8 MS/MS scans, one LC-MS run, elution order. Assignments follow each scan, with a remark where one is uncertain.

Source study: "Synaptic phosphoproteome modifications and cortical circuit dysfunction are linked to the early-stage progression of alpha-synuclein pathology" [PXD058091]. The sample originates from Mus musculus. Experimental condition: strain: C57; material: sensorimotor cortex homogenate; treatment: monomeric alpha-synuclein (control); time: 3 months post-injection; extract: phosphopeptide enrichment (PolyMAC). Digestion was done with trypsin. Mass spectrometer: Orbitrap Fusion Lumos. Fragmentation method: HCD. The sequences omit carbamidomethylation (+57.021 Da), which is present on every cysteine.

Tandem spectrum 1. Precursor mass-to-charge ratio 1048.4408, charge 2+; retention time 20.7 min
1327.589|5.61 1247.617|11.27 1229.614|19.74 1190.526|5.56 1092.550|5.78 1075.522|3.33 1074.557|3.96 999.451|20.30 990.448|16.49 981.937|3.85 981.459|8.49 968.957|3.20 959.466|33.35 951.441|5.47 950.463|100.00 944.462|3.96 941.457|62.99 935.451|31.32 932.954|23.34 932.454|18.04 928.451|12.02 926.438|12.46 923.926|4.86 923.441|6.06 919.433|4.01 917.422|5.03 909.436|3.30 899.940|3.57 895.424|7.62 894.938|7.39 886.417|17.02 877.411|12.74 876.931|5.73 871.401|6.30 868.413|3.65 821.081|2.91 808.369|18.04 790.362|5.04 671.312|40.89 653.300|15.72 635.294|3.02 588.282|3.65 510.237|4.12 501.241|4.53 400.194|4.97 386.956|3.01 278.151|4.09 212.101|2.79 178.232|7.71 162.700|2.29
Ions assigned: 212.101 is PGG internal; 278.151 is y2; 400.194 is b3; 501.241 is b4; 510.237 is y4; 671.312 is b6-98; 790.362 is y8-18; 808.369 is y8; 999.451 is prec-98^2; 1190.526 is b10-98; 1229.614 is y12-98; 1327.589 is y12
Proposed peptide: ENRTST[Phospho]PVRS[Phospho]PGGSTMMK
Match probability: 0.85
Error: +2.0 ppm
Share of listed intensity explained: 22%
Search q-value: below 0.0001
Stretches of unproven order: E1-R3, S5-T6, P7-S10, P11-S14, T15-M16, M17-K18

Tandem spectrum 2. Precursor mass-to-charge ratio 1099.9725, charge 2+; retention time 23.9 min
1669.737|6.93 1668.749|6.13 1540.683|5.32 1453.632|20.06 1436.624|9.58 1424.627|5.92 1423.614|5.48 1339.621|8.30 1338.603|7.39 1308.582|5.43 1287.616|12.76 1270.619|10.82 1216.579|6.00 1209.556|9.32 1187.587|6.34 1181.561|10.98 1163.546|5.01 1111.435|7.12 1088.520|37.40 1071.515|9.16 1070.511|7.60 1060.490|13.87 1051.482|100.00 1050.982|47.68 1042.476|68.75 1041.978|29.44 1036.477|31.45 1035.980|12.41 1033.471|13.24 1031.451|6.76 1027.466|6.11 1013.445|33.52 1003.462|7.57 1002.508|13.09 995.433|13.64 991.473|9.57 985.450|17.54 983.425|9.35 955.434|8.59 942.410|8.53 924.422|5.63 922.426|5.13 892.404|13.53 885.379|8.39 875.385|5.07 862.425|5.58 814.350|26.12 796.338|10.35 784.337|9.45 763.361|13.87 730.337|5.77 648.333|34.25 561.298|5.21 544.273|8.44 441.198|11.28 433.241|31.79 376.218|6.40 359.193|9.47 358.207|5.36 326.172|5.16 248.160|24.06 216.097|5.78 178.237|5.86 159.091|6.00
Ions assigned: 159.091 is imm(W); 216.097 is SQ internal; 248.160 is y2; 326.172 is PVE internal; 358.207 is y3-18; 359.193 is y3-17; 376.218 is y3; 433.241 is y4; 441.198 is PVED internal; 544.273 is y5-17; 561.298 is y5; 648.333 is y6; 763.361 is y7; 814.350 is b7-98; 875.385 is y8-17; 885.379 is b8-98; 892.404 is y8; 922.426 is y18-98^2; 942.410 is b9-98; 991.473 is y9; 1013.445 is b10-98; 1050.982 is prec-98^2; 1051.482 is prec-98^2 iso1; 1070.511 is y10-18; 1071.515 is y10-18 iso1; 1088.520 is y10; 1111.435 is b10; 1209.556 is b12-98; 1216.579 is y12; 1287.616 is y13; 1338.603 is b13-98; 1453.632 is b14-98; 1540.683 is b15-98
Proposed peptide: WAS[Phospho]SREDAGAPVEDSQGQTK
Match probability: 0.50
Competing matches: WASS[Phospho]REDAGAPVEDSQGQTK - 0.50

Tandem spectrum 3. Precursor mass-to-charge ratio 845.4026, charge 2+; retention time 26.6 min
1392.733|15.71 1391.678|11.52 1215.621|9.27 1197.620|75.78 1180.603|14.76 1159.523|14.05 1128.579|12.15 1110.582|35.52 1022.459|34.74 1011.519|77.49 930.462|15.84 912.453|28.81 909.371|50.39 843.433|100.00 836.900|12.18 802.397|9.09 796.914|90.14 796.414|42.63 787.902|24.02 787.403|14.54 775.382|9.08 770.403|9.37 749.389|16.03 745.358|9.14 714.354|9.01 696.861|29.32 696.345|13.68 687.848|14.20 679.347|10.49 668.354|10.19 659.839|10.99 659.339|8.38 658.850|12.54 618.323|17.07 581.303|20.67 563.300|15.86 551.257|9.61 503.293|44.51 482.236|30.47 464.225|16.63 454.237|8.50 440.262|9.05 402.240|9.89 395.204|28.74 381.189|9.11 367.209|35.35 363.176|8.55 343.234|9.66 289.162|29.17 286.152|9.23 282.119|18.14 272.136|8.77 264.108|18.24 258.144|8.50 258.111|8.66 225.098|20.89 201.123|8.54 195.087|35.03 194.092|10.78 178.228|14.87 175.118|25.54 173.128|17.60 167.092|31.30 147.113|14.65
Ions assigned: 167.092 is GH-28 internal; 173.128 is a2; 175.118 is y1; 195.087 is GH internal; 201.123 is b2; 225.098 is HS internal; 258.144 is b3; 264.108 is GHS-18 internal; 282.119 is GHS internal; 286.152 is y2-17; 367.209 is a4; 381.189 is VGHS internal; 395.204 is b4; 402.240 is y3; 454.237 is a5; 464.225 is b5-18; 482.236 is b5; 503.293 is y4; 563.300 is b6-18; 581.303 is b6; 618.323 is y5; 696.345 is y13-98^2; 749.389 is b8-98; 796.414 is prec-98^2; 843.433 is y7; 912.453 is y8-98; 1011.519 is y9-98; 1110.582 is y10-98; 1197.620 is y11-98
Proposed peptide: TVGHSVVS[Phospho]PQDTVQR
Match probability: 0.99
Error: +1.4 ppm
Share of listed intensity explained: 58%
Stretches of unproven order: T1-V2, V7-S8, P9-Q10, V13-Q14

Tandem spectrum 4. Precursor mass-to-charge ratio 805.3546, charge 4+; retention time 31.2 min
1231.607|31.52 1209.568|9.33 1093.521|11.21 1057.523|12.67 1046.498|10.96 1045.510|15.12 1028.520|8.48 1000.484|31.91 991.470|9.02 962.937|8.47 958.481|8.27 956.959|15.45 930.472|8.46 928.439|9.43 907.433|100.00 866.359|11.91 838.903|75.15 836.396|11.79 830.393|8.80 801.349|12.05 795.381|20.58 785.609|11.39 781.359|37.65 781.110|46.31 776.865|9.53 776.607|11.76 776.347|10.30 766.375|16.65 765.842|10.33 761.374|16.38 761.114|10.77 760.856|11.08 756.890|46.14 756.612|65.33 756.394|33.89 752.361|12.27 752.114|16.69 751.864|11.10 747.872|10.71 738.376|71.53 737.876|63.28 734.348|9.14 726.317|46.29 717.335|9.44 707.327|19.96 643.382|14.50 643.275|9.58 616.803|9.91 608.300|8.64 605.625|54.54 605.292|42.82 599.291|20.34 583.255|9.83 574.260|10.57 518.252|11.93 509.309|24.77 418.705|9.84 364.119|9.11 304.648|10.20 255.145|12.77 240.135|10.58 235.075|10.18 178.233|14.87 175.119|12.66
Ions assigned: 175.119 is y1; 255.145 is y2-17; 574.260 is b6; 605.292 is y16^3; 605.625 is y16^3 iso1; 643.275 is b7-98; 737.876 is y13^2; 738.376 is y13^2 iso1; 766.375 is y21^3; 795.381 is y14^2; 830.393 is y15-17^2; 838.903 is y15^2; 907.433 is y16^2; 956.959 is y17^2; 991.470 is y18-18^2; 1000.484 is y18^2; 1231.607 is y11
Proposed peptide: GSESGRS[Phospho]T[Phospho]PSLSVHSDSRPPSSTYQQAPR
Match probability: 0.40
Competing matches: GSESGRST[Phospho]PS[Phospho]LSVHSDSRPPSSTYQQAPR - 0.10; GS[Phospho]ESGRST[Phospho]PSLSVHSDSRPPSSTYQQAPR - 0.10; GSES[Phospho]GRST[Phospho]PSLSVHSDSRPPSSTYQQAPR - 0.10

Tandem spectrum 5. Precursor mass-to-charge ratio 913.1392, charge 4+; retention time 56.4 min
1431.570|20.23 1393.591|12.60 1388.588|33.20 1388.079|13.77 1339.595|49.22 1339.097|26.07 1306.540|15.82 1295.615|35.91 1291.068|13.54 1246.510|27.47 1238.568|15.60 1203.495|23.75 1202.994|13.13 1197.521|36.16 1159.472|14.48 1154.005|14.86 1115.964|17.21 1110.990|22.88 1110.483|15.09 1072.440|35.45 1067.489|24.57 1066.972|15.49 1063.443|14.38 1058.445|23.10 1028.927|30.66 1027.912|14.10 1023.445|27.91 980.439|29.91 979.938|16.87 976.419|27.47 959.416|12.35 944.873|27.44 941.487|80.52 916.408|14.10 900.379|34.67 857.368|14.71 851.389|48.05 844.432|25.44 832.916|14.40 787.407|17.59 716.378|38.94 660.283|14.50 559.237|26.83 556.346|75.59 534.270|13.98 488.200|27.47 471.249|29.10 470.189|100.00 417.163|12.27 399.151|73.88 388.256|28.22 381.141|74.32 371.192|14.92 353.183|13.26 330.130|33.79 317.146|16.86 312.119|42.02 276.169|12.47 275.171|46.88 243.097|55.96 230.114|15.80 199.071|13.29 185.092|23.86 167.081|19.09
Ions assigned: 230.114 is SAA internal; 275.171 is y3; 317.146 is SSAA internal; 371.192 is PSVS internal; 388.256 is y4; 471.249 is y10^2; 534.270 is y12-98^2; 556.346 is y6; 660.283 is y15-17^2; 716.378 is y7; 787.407 is y8; 844.432 is y9; 941.487 is y10; 1295.615 is y16-98; 1393.591 is y16
Proposed peptide: AESSAATQS[Phospho]PSVSSSSSGAEPSALGGGGGS[Phospho]PGACPALGAK
Match probability: 0.35
Competing matches: AESS[Phospho]AATQSPSVSSSSSGAEPSALGGGGGS[Phospho]PGACPALGAK - 0.05

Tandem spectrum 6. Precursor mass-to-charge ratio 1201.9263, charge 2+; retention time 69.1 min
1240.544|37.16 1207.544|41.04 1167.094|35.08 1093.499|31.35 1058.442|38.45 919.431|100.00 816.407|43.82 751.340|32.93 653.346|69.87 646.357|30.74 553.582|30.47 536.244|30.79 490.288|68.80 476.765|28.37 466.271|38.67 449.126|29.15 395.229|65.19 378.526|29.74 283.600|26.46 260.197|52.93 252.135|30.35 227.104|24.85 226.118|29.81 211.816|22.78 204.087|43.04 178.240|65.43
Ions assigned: 260.197 is y2; 490.288 is y4; 653.346 is y5; 816.407 is y6; 1207.544 is y9
Proposed peptide: VGES[Phospho]DCS[Phospho]DGEEDFYYTEIK
Match probability: 0.90
Error: +6.6 ppm
Share of listed intensity explained: 26%
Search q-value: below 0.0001
Stretches of unproven order: V1-E10, E11-F13, T16-E17, I18-K19

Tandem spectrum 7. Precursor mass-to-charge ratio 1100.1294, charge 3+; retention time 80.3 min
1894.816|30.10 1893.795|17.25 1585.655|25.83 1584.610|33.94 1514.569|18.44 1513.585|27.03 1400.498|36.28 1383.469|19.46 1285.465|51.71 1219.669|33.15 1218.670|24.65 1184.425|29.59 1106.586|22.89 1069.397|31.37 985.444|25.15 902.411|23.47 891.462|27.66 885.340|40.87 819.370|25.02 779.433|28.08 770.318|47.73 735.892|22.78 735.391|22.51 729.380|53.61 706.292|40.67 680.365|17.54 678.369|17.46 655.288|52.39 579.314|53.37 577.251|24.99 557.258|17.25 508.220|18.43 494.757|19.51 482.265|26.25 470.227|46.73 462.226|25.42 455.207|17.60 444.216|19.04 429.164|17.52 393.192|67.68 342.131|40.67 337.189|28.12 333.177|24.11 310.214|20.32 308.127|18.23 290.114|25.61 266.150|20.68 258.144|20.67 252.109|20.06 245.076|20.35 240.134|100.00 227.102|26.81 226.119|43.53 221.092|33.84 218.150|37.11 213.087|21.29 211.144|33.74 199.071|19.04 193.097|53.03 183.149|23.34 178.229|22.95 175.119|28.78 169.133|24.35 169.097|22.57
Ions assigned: 175.119 is y1; 193.097 is a2; 221.092 is b2; 290.114 is b3-18; 308.127 is b3; 310.214 is PLV internal; 342.131 is PDE internal; 393.192 is y3; 429.164 is SPDE internal; 470.227 is PDEK internal; 508.220 is y4; 655.288 is y5; 680.365 is PDEKPL internal; 770.318 is y6; 885.340 is y7; 1069.397 is y9-98; 1184.425 is y10-98; 1285.465 is y11-98; 1400.498 is y12-98; 1513.585 is y13-98; 1584.610 is y14-98
Proposed peptide: GYSSLDQSPDEKPLVALDTDS[Phospho]DDDFDMSR
Match probability: 0.98
Error: +3.6 ppm
Share of listed intensity explained: 38%
Stretches of unproven order: G1-Y2, S4-D22, M27-S28

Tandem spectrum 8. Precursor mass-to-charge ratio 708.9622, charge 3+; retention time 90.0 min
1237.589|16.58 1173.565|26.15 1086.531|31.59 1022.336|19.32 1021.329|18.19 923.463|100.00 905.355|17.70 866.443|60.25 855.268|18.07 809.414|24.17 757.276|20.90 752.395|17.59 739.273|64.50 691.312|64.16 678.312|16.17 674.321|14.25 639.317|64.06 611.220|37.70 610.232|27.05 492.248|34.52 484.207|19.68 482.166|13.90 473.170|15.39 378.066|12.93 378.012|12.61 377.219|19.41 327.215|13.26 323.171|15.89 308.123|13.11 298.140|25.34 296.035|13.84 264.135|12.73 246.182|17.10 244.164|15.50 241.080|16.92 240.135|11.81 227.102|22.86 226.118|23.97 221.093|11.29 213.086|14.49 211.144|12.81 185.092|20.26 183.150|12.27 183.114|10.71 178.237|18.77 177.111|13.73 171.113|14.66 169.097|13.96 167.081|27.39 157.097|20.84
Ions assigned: 246.182 is y2; 308.123 is SYG internal; 377.219 is y3; 473.170 is PDME internal; 492.248 is y4; 639.317 is y5; 752.395 is y6; 757.276 is b8-98; 809.414 is y7; 855.268 is b8; 866.443 is y8; 923.463 is y9; 1021.329 is b10-18; 1022.336 is b10-18 iso1; 1086.531 is y10; 1173.565 is y11
Proposed peptide: GASS[Phospho]PDMEPSYGGGLFDMVK
Match probability: 0.80
Competing matches: GAS[Phospho]SPDMEPSYGGGLFDMVK - 0.15